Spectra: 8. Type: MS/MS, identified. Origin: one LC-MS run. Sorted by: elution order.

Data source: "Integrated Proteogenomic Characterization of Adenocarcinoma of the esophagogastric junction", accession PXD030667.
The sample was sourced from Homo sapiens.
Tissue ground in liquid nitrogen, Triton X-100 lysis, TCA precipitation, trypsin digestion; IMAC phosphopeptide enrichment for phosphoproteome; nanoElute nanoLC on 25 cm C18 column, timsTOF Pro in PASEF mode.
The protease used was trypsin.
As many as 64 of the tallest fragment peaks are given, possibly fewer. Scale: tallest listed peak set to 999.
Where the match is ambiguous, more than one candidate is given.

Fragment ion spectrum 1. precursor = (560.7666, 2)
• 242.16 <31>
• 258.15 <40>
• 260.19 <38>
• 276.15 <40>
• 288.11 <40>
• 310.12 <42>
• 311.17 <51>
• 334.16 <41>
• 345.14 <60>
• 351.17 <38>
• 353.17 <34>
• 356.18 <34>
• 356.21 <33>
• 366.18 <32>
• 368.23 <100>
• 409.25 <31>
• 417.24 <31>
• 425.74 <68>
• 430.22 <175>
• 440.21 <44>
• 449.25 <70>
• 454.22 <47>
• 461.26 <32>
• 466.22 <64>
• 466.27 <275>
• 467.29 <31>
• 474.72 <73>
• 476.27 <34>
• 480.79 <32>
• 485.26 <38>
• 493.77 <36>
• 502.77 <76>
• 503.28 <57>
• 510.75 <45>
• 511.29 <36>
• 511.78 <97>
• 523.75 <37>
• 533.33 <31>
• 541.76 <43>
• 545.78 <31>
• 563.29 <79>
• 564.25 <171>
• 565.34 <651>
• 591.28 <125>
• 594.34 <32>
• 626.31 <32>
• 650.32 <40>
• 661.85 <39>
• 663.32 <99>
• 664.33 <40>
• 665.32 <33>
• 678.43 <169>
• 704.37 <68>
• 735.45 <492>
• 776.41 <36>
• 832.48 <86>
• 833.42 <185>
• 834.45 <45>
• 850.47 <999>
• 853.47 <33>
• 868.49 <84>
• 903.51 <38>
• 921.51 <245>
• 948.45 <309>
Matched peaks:
260.19 → y2
288.11 → b3
345.14 → b4
368.23 → y7-H3PO4²⁺
425.74 → y8-H3PO4²⁺
440.21 → b5-H2O
461.26 → y9-H3PO4²⁺
466.22 → y8-NH3²⁺
466.27 → y4-H3PO4
474.72 → y8²⁺
511.78 → p-H3PO4²⁺
564.25 → y4
565.34 → y5-H3PO4
626.31 → b7-H3PO4
663.32 → y5
678.43 → y6-H3PO4
735.45 → y7-H3PO4
776.41 → y6
833.42 → y7
850.47 → y8-H3PO4
921.51 → y9-H3PO4
948.45 → y8
Top hit: TADGIVS[+79.9663]HLK (prob. 99%)
Mods: phosphorylation on S7
Elemental formula: C45H78N13O18P
Monoisotopic mass: 1119.5325 Da
Error: -12.4 ppm
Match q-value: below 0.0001
Source protein: Protein disulfide-isomerase A3 (PDIA3, P30101)
Residues: 120-129
Species: Homo sapiens

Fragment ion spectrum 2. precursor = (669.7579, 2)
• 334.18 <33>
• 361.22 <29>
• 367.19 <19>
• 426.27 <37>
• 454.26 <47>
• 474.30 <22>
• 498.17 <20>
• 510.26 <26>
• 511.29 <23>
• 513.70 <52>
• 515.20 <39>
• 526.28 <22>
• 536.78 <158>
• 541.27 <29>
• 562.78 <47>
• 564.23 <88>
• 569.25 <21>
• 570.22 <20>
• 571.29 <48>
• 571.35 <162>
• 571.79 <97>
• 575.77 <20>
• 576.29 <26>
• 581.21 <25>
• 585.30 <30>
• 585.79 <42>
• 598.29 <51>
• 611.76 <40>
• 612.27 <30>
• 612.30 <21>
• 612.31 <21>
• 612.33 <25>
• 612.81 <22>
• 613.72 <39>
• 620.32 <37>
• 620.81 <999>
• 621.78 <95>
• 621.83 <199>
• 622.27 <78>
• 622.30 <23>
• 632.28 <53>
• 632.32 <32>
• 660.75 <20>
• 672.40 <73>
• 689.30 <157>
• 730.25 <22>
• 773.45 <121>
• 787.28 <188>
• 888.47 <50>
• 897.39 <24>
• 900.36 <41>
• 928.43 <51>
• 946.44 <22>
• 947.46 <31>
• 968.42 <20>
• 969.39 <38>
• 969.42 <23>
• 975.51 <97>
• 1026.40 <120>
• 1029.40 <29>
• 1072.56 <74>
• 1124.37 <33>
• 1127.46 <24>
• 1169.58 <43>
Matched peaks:
454.26 → b5-H3PO4
511.29 → b6-H3PO4
513.70 → y9-H3PO4²⁺
564.23 → y10-H3PO4²⁺
570.22 → y4
632.28 → y5-H3PO4
660.75 → p-H2O²⁺
689.30 → y6-H3PO4
730.25 → y5
787.28 → y6
900.36 → y7
1026.40 → y9-H3PO4
1124.37 → y9
Top hit: LTGS[+79.9663]LGC[+57.0215]S[+79.9663]IDR (prob. 95%)
Mods: phosphorylation on S4, carbamidomethylation on C7 and phosphorylation on S8
Elemental formula: C47H85N15O24P2S
Monoisotopic mass: 1337.5088 Da
Error: -5.6 ppm
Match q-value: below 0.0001
Source protein: Lysosomal-trafficking regulator (LYST, Q99698)
Residues: 2121-2131
Species: Homo sapiens

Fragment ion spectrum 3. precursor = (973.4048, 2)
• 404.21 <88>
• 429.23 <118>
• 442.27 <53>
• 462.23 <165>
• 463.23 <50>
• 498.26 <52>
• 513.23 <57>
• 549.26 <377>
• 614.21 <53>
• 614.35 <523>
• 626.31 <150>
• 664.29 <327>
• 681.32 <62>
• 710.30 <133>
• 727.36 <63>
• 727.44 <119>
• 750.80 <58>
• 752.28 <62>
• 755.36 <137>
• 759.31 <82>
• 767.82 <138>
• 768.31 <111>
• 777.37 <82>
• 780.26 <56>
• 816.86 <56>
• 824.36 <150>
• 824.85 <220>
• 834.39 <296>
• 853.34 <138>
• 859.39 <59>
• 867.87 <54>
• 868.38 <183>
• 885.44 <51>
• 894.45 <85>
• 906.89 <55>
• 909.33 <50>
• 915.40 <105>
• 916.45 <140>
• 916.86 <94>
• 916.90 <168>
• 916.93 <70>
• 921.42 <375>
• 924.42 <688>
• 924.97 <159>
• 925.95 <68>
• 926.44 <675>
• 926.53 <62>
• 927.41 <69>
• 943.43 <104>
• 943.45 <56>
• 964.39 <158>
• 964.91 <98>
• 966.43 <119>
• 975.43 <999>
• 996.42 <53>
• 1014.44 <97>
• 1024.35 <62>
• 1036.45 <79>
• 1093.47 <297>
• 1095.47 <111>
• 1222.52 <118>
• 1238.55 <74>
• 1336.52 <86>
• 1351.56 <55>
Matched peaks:
429.23 → b4
462.23 → y4
498.26 → b5-H3PO4
549.26 → y5
626.31 → b6-H3PO4
664.29 → y6
710.30 → y14-H3PO4²⁺
755.36 → b7-H3PO4
767.82 → y15-H3PO4²⁺
777.37 → y7
824.36 → y16-H3PO4²⁺
824.85 → y16-H3PO4²⁺+i
834.39 → y8
853.34 → b7
867.87 → y17-H3PO4²⁺
916.86 → y17²⁺
921.42 → y9
924.42 → p-H3PO4²⁺
927.41 → b9-H3PO4
964.39 → p-H2O²⁺
964.91 → p-NH3²⁺
1014.44 → b10-H3PO4
1036.45 → y10
1093.47 → y11
1222.52 → y12
Top hit: LSLDS[+79.9663]QEGDSGLDSGTER (prob. 99%)
Mods: phosphorylation on S5
Elemental formula: C73H121N22O38P
Monoisotopic mass: 1944.7950 Da
Error: +0.0 ppm
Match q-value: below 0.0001
Source protein: Rho guanine nucleotide exchange factor 11 (ARHGEF11, O15085)
Residues: 212-229
Species: Homo sapiens

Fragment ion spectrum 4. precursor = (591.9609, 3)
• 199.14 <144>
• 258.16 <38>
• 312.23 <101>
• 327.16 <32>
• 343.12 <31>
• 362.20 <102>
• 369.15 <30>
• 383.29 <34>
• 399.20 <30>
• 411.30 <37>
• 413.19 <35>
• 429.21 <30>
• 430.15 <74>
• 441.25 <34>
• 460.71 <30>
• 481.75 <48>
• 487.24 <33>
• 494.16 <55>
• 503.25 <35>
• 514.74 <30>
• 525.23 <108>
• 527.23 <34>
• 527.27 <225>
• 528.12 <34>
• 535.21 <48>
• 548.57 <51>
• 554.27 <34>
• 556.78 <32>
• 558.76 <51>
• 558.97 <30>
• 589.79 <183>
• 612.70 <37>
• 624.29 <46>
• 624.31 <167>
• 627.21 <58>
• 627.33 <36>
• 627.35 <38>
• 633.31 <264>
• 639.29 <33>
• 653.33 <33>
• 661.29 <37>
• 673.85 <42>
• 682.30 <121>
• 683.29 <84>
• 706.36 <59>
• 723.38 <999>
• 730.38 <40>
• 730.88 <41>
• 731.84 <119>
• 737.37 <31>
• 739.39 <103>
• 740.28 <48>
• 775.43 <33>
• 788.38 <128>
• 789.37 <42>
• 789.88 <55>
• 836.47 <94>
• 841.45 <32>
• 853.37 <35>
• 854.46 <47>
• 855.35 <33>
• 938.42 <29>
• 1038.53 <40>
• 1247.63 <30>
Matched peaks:
199.14 → b2
312.23 → b3
362.20 → y6²⁺
411.30 → b4
527.27 → y4
589.79 → y11-H3PO4²⁺
633.31 → y12-H3PO4²⁺
682.30 → y12²⁺
706.36 → y6-NH3
723.38 → y6
731.84 → y13²⁺
739.39 → y14-H3PO4²⁺
788.38 → y14²⁺
836.47 → y7
938.42 → b9
1038.53 → y9
1247.63 → b12
Top hit: VVLVSS[+79.9663]ASDIPVQSHR (prob. 85%) / VVLVS[+79.9663]SASDIPVQSHR (prob. 10%) / VVLVSSAS[+79.9663]DIPVQSHR (prob. 5%)
Mods: phosphorylation on S6
Elemental formula: C73H125N22O27P
Monoisotopic mass: 1772.8822 Da
Error: -12.0 ppm
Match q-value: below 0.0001
Source protein: Utrophin (UTRN, P46939)
Residues: 2206-2221
Species: Homo sapiens

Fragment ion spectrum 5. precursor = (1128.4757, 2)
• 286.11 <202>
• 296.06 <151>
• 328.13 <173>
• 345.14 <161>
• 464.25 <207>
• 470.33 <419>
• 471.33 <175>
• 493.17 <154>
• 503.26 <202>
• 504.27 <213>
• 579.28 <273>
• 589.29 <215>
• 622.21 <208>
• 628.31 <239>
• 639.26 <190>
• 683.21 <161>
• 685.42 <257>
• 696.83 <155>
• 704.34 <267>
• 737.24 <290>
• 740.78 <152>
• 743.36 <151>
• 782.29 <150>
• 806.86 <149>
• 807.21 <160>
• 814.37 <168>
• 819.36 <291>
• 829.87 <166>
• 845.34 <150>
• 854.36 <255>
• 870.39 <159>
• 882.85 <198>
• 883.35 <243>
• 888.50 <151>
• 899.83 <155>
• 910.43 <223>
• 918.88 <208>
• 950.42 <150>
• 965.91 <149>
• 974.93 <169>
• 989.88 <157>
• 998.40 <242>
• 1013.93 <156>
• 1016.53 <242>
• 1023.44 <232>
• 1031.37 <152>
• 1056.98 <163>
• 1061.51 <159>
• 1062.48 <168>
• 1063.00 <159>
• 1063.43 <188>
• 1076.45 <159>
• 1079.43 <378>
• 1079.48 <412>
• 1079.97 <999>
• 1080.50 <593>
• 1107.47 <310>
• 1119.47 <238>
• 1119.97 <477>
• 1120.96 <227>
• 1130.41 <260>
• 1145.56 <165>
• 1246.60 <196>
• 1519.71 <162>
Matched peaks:
470.33 → y4
493.17 → b4
622.21 → b5
639.26 → b6-H3PO4
685.42 → y6
737.24 → b6
1016.53 → y9
1063.43 → y19-NH3²⁺
1079.48 → p-H3PO4²⁺
1079.97 → p-H3PO4²⁺+i
1119.47 → p-H2O²⁺
1119.97 → p-NH3²⁺
1145.56 → y10
1246.60 → y11
1519.71 → y14
Top hit: LPS[+79.9663]DEDESGTEESDNTPLLK (prob. 90%)
Mods: phosphorylation on S3
Elemental formula: C89H143N22O44P
Monoisotopic mass: 2254.9366 Da
Error: +0.1 ppm
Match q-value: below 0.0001
Source protein: Kinase D-interacting substrate of 220 kDa (KIDINS220, Q9ULH0)
Residues: 1519-1538
Species: Homo sapiens

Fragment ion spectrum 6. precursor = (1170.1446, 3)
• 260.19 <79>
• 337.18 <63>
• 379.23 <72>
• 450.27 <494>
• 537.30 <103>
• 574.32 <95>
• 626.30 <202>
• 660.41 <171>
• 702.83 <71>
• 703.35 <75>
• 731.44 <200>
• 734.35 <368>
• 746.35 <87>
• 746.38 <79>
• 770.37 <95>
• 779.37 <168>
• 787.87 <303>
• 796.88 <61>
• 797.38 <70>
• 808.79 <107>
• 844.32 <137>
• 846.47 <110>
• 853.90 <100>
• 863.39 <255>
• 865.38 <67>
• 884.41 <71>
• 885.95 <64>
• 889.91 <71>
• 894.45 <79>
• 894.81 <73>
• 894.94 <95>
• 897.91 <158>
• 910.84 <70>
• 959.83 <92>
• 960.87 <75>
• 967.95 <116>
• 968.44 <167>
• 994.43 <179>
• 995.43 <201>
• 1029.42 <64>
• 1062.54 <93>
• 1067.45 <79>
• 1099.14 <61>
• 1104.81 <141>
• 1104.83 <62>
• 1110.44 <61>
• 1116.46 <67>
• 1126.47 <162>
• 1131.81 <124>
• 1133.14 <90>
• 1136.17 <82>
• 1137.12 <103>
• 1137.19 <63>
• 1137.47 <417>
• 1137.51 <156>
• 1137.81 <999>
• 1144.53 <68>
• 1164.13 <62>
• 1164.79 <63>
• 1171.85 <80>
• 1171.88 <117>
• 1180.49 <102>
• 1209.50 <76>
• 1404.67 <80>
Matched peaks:
260.19 → y2
337.18 → int(PPAA)
379.23 → b4
450.27 → b5
574.32 → y5
660.41 → b7
731.44 → b8
734.35 → y6
808.79 → y14-H3PO4²⁺
844.32 → y15-H3PO4²⁺
846.47 → b9
863.39 → y7
994.43 → y8
995.43 → y8+i
1062.54 → b11
1137.47 → p-H3PO4³⁺
1137.81 → p-H3PO4³⁺+i
1164.13 → p-H2O³⁺
1180.49 → y10
1404.67 → b14
Top hit: LPPAAPIADSENNNSTMAS[+79.9663]AS[+79.9663]EGEMEC[+57.0215]GQELK (prob. 85%)
Mods: phosphorylation on S19, phosphorylation on S21 and carbamidomethylation on C27
Elemental formula: C135H220N38O61P2S3
Monoisotopic mass: 3507.3918 Da
Error: +5.7 ppm
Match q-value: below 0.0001
Source protein: E3 ubiquitin-protein ligase RNF213 (RNF213, Q63HN8)
Residues: 25-56
Species: Homo sapiens

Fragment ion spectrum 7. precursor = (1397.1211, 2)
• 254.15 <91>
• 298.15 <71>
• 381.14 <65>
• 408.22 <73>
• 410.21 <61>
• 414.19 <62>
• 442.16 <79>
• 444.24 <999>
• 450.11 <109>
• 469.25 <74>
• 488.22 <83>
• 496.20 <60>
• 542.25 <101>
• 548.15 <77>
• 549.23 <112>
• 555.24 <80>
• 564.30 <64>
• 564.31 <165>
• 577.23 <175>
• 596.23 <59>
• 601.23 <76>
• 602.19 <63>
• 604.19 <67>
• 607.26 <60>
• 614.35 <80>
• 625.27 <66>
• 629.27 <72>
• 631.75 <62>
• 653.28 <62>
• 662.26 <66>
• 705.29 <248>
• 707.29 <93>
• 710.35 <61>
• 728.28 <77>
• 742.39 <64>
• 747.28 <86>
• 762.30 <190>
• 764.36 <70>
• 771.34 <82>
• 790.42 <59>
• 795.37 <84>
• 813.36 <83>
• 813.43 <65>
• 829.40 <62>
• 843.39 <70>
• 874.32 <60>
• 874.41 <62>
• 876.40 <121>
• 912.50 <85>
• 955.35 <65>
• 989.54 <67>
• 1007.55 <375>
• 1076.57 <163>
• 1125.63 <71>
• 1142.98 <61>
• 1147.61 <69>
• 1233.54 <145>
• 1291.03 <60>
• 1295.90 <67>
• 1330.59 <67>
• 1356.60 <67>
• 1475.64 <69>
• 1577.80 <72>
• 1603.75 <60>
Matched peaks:
444.24 → y4
549.23 → a5
564.31 → int(PPAQGI)
577.23 → b5
614.35 → y6
705.29 → b6
762.30 → b7
813.43 → y8
829.40 → y16-H2O²⁺
989.54 → y10-H2O
1007.55 → y10
1076.57 → y11-H3PO4
1147.61 → y12-H3PO4
1356.60 → y13-H2O
1577.80 → y16-H3PO4
Top hit: M[+15.9949]DSNIQGIENPGFEAS[+79.9663]PPAQGIPEAK (prob. 90%)
Mods: oxidation on M1 and phosphorylation on S16
Elemental formula: C116H182N31O45PS
Monoisotopic mass: 2792.2364 Da
Error: -3.1 ppm
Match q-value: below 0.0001
Source protein: V-type immunoglobulin domain-containing suppressor of T-cell activation (VSIR, Q9H7M9)
Residues: 233-258
Species: Homo sapiens

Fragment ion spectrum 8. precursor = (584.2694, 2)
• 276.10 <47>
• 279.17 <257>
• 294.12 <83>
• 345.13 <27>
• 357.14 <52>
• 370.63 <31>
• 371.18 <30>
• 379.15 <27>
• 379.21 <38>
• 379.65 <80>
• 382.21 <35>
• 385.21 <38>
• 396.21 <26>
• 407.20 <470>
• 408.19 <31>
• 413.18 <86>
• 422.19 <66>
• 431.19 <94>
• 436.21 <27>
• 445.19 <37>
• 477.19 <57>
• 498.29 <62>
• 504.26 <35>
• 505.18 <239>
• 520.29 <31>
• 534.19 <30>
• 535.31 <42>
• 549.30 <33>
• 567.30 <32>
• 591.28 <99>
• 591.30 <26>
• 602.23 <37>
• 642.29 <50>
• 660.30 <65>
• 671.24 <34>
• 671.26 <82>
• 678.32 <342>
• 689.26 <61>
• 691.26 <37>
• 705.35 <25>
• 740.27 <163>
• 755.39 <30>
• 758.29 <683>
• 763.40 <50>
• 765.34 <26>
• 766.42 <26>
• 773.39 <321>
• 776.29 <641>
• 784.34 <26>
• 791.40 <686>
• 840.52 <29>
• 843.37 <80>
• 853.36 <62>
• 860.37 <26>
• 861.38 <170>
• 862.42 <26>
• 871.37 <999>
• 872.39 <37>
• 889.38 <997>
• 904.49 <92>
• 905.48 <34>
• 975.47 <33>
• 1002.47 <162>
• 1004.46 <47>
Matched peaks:
279.17 → y2
294.12 → b3-H3PO4
345.13 → b6²⁺
379.65 → b7-H2O²⁺
385.21 → int(LPSS)
396.21 → b8-H3PO4²⁺
407.20 → b4-H3PO4
445.19 → b8²⁺
477.19 → a4
498.29 → int(PSSII)
504.26 → b5-H3PO4
505.18 → b4
591.28 → b6-H3PO4
602.23 → b5
671.26 → b6-H2O
678.32 → b7-H3PO4
689.26 → b6
758.29 → b7-H2O
776.29 → b7
791.40 → b8-H3PO4
861.38 → a8
871.37 → b8-H2O
889.38 → b8
904.49 → b9-H3PO4
1002.47 → b9
Top hit: SHS[+79.9663]LPSSIIF (prob. 90%) / S[+79.9663]HSLPSSIIF (prob. 10%)
Mods: phosphorylation on S3
Elemental formula: C50H79N12O18P
Monoisotopic mass: 1166.5373 Da
Error: -11.2 ppm
Source protein: Coiled-coil domain-containing protein 125 (CCDC125, Q86Z20)
Residues: 502-511
Species: Homo sapiens